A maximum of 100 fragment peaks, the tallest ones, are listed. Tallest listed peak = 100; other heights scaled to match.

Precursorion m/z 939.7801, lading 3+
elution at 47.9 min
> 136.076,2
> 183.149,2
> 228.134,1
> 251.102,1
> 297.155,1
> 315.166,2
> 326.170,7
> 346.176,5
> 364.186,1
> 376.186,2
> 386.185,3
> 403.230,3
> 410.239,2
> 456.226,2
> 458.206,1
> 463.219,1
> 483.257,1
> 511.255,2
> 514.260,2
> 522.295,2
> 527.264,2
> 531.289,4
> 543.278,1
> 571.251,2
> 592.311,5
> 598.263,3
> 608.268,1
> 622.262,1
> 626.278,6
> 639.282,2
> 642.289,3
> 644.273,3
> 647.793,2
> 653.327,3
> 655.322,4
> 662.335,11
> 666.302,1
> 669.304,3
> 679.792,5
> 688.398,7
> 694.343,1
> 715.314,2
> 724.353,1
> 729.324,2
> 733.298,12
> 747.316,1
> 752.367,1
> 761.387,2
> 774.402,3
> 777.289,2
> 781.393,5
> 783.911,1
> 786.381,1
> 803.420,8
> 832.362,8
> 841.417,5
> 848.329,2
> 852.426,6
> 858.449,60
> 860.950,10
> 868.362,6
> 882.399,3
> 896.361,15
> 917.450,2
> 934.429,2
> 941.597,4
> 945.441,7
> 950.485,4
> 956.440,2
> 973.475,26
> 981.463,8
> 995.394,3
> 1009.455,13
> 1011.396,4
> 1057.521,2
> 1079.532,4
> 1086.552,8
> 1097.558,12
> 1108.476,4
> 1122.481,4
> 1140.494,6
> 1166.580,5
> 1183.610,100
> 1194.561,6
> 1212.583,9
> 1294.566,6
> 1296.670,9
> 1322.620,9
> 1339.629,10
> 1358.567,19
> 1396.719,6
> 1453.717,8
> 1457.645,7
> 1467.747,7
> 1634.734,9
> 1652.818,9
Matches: {"YSLFDPC[Carbamidomethyl]KEM[Oxidation]AYIPLDPVMQAQGK": "99%"}
Molecular formula: C126H193N29O38S3 | Monoisotopic mass: 2816.3223 Da | Bond coverage: 15 of 23 | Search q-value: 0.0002 | Neutral mass: 2816.318 Da | Stretches of unproven order: Y1-S2, P6-E9, Y12-I13, A21-K24
Annotation:
136.076  Y immonium
251.102  b2
315.166  y3-NH3
326.170  internal PLD
346.176  b3-H2O
364.186  b3
376.186  internal LFD
386.185  internal PC[Carbamidomethyl]K
403.230  y4
456.226  internal PVMQ
463.219  internal SLFD
483.257  a4
511.255  b4
514.260  y5-NH3
522.295  internal PLDPV
527.264  internal PVMQA
531.289  y5
592.311  y11^2
608.268  b5-H2O
626.278  b5
644.273  b10^2
653.327  internal PLDPVM
655.322  internal PVMQAQ
662.335  y6
679.792  b11^2
733.298  internal PC[Carbamidomethyl]KEM[Oxidation]A
761.387  y7
841.417  y8-NH3
858.449  y8
956.440  y9-NH3
973.475  y9
1086.552  y10
1122.481  b9-H2O
1140.494  b9
1166.580  y11-NH3
1183.610  y11
1358.567  b11
1457.645  b12-CH4SO
1634.734  b13

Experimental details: The sample under study is from Polytomella sp. SAG 198.80. Protease used: trypsin. Source instrument: Q Exactive HF.